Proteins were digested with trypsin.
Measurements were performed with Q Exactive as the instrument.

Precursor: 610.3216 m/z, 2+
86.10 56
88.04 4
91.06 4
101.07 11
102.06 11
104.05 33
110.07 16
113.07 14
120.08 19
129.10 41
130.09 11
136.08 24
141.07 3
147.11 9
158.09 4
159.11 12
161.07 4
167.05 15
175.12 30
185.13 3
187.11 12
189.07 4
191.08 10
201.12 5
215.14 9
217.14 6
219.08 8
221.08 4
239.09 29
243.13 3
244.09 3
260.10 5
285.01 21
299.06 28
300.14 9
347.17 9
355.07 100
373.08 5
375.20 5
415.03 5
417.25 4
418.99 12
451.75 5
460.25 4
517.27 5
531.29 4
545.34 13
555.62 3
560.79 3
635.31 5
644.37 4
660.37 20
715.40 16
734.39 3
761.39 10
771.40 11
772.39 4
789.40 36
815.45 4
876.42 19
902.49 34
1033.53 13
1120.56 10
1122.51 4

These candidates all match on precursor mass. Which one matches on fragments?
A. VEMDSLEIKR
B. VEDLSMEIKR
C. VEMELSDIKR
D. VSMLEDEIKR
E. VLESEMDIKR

Choice D, VSMLEDEIKR. Series b and y, matched ions: 4 for A, 4 for B, 3 for C, 11 for D and 3 for E.

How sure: 99%
Matched peaks: [(175.12, "y1 +R"), (545.34, "y4 +EIK"), (660.37, "y5 +D"), (789.40, "y6 +E"), (902.49, "y7 +L"), (451.75, "y7²⁺"), (1033.53, "y8 +M"), (517.27, "y8²⁺"), (1120.56, "y9 +S"), (560.79, "y9²⁺"), (187.11, "b2 +VS"), (158.09, "y1-NH3"), (771.40, "y6-H2O"), (772.39, "y6-NH3"), (300.14, "b3-H2O"), (159.11, "a2"), (86.10, "L/I immonium"), (88.04, "D immonium"), (102.06, "E immonium"), (104.05, "M immonium")]